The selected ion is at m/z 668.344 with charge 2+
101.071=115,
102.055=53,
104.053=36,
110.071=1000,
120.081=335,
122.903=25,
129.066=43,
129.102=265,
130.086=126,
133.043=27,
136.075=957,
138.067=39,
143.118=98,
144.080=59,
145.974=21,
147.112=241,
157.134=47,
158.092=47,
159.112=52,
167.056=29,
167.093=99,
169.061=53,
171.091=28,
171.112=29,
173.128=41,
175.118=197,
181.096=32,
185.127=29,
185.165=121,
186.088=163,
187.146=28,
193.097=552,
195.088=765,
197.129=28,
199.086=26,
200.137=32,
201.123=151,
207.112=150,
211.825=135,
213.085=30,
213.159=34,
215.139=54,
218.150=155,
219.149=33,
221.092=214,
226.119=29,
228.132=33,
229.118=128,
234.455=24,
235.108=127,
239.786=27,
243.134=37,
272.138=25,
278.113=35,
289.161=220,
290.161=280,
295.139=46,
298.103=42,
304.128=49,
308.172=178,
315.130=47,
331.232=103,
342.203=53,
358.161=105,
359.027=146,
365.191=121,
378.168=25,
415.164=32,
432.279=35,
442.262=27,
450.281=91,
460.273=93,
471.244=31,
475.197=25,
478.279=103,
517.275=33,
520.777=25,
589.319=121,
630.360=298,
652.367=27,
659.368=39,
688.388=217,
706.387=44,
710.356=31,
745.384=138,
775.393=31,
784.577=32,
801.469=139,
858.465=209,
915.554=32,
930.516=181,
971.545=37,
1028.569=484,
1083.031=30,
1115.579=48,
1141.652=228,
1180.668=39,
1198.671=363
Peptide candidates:
1. GYGQEIVEELAK (0.99)
Modified residues: none
Chemical formula: C59H94N14O21
Calculated mass: 1334.6718 Da
Intensity explained: 35%
Backbone bonds with an ion: 10 of 11
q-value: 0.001
Peak assignments:
147.112  y1
218.150  y2
331.232  y3
460.273  y4
589.319  y5
688.388  y6
801.469  y7
930.516  y8
1115.579  y10
221.092  b2
278.113  b3
129.102  y1-H2O
130.086  y1-NH3
200.137  y2-H2O
201.123  y2-NH3
442.262  y4-H2O
520.777  y9-H2O++
193.097  a2
315.130  internal GQE
342.203  internal EIV
358.161  internal VEE
471.244  internal EIVE
101.071  immonium Q
102.055  immonium E
136.075  immonium Y
219.149  y2 M+1
Likely also present: HGIGIIDIVENR, charge 2, m/z 668.37; its peaks: y1 175.118, b2 195.088, y2 289.161, b3 308.172, b4 365.191, b5 478.279, y4 517.275, y5 630.360, b7 706.387, y6 745.384, y7 858.465, y8 971.545, y9 1028.569, y10 1141.652, y11 1198.671

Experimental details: Conditions of this sample: organism: human gut metagenome; material: feces. The digestion used trypsin. These spectra were measured on Q Exactive HF.